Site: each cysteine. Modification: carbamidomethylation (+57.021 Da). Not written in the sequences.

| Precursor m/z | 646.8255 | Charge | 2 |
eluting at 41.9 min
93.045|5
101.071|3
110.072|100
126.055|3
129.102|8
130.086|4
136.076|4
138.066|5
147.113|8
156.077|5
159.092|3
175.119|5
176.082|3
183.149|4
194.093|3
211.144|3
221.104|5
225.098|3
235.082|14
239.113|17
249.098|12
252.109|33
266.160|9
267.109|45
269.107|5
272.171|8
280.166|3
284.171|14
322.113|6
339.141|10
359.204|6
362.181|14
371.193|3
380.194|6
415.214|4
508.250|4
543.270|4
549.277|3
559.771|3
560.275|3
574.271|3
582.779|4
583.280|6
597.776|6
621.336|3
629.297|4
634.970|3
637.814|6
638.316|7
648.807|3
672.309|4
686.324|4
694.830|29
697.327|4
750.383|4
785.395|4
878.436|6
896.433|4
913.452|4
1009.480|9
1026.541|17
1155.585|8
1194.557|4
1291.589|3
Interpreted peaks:
immonium Q: 101.071
immonium H: 110.072
y1-H2O: 129.102
y1-NH3: 130.086
y1: 147.113
a2: 239.113
b2-H2O: 249.098
y2-H2O: 266.160
b2: 267.109
internal MH: 269.107
y2: 284.171
b3-H2O: 362.181
internal ELQ: 371.193
b3: 380.194
y3: 415.214
b4: 508.250
y4: 543.270
b5: 621.336
p-H2O++: 637.814
p-NH3++: 638.316
y5: 672.309
b6: 750.383
y6: 785.395
b7: 878.436
y7-NH3: 896.433
y7: 913.452
b8: 1009.480
y8: 1026.541
y9: 1155.585
Best hit: HELQLEQMHK (confident, 99%)
Modifications: none
Chemical formula: C55H89N17O17S
Error: +1.7 ppm
Share of listed intensity explained: 61%
Protein: Serine/threonine-protein kinase 10 (STK10, O94804)
Organism: Homo sapiens
Measured neutral mass: 1291.636 Da
Residues whose order the peaks leave open: none

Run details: The sample is from Homo sapiens. Recorded for this sample: material: peripheral blood mononuclear cell nuclear extract; treatment: none (nuclear proteome); extract: nuclear extract, FASP digest; method: label-free, SAX fractionation; fraction: SAX pH 11. Digested with trypsin. Fragmented using HCD.